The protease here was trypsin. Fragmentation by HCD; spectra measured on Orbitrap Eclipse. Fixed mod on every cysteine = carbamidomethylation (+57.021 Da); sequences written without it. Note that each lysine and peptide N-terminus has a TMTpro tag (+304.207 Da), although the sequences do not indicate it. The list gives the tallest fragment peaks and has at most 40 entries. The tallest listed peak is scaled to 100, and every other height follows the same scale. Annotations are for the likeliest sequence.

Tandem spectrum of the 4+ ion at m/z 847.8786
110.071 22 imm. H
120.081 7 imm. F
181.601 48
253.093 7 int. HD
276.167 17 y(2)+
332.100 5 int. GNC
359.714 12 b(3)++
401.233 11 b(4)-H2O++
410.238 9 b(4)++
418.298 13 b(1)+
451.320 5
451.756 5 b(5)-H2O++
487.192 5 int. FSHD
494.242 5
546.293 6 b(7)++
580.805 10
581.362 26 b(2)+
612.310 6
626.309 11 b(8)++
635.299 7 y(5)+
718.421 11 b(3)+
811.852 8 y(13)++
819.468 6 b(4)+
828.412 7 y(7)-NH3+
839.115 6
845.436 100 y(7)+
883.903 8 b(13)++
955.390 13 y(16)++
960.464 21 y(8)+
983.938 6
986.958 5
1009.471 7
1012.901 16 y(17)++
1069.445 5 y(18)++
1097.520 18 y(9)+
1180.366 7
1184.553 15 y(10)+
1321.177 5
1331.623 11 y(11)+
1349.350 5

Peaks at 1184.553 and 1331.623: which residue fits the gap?
With a residue mass of 147.068, phenylalanine (F) matches the gap of 147.070.

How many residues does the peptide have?
26 residues in total.

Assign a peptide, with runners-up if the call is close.
1. LYHTTGNCIN[Deamidated]GDDCMFSHDPLTEETR 98%

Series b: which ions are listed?
b1, b2, b3, b4, b7, b8 and b13.